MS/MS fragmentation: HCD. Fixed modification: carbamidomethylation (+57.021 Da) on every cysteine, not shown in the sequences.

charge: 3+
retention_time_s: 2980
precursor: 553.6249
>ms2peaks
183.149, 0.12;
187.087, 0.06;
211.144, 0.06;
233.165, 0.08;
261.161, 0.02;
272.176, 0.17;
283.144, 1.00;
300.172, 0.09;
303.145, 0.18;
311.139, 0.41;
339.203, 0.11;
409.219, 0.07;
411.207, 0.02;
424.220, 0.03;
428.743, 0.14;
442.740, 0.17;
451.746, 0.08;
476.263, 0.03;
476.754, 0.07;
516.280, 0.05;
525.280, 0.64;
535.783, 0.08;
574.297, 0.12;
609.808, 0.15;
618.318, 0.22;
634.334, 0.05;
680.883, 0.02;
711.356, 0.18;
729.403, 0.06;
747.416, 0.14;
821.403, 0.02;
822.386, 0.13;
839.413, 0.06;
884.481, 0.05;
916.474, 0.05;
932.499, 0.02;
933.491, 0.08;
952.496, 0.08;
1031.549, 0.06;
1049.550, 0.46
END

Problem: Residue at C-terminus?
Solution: Phenylalanine (F).

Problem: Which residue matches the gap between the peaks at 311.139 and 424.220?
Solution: Difference 113.081, in line with leucine or isoleucine (L/I) (residue mass 113.084).

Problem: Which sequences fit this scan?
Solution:
* YFLWPLQHGTLHF | firm, 99%

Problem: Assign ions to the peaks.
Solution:
183.149  internal PL-CO
211.144  internal PL
233.165  internal FL-CO
261.161  internal FL
272.176  internal LW-CO
283.144  a2
300.172  internal LW
303.145  y2
311.139  b2
339.203  internal PLQ
409.219  internal HGTL
411.207  y7-H2O(2+)
424.220  b3
476.263  internal PLQH
476.754  y8(2+)
516.280  y9-H2O(2+)
525.280  y9(2+)
574.297  y5
609.808  y10-NH3(2+)
618.318  y10(2+)
634.334  internal PLQHGT
711.356  y6
821.403  y7-H2O
822.386  y7-NH3
839.413  y7
952.496  y8
1031.549  y9-H2O
1049.550  y9

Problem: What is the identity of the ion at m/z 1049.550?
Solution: You are looking at y9 at m/z 1049.550, which corresponds to the last 9 residues (PLQHGTLHF), charge 1+.

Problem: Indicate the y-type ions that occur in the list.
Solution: y2, y5, y6, y7, y8, y9 and y10.

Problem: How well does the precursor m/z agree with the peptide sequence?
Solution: Theory gives m/z 553.6208; the error is then +7.4 ppm.

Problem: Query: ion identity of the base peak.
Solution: That peak, m/z 283.144, is a2: the first 2 residues (YF), charge 1+, minus CO.